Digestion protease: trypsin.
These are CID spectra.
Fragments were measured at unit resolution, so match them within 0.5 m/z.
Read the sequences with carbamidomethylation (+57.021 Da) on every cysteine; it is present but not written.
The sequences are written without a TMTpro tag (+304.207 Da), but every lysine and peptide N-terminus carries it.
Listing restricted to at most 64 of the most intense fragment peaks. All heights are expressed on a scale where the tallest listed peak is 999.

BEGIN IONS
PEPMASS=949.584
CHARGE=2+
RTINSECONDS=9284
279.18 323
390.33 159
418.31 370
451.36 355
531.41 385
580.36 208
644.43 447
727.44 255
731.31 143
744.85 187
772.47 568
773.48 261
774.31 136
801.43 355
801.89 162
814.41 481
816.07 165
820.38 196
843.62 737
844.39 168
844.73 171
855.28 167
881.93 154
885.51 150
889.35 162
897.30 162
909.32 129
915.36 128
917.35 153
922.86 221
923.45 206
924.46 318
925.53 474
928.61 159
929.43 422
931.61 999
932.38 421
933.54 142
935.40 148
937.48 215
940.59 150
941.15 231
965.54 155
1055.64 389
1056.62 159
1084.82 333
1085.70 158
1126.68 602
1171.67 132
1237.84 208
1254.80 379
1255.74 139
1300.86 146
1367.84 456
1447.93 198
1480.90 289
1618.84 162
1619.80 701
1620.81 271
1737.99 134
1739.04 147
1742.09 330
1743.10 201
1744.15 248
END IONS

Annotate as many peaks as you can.
843.62 b5 | 1126.68 y7 | 772.47 b4 | 814.41 y4 | 925.53 y5-NH3 | 1367.84 y9 | 644.43 b3 | 1055.64 y6 | 531.41 b2 | 1254.80 y8 | 418.31 b1 | 451.36 y1 | 1084.82 b7 | 1480.90 y10 | 773.48 b4 13C | 727.44 y3 | 580.36 y2 | 1447.93 b10 | 1056.62 y6 13C | 390.33 a1 | 1085.70 b7 13C | 940.59 p-H2O++ | 1300.86 b9-H2O | 1255.74 y8 13C | 1171.67 b8

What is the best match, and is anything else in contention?
LLLQAIQSFEK [confident]

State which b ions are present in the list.
b1, b2, b3, b4, b5, b7, b8 and b10.

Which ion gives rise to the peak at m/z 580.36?
At m/z 580.36: y2, corresponding to the last 2 residues (EK), charge 1+.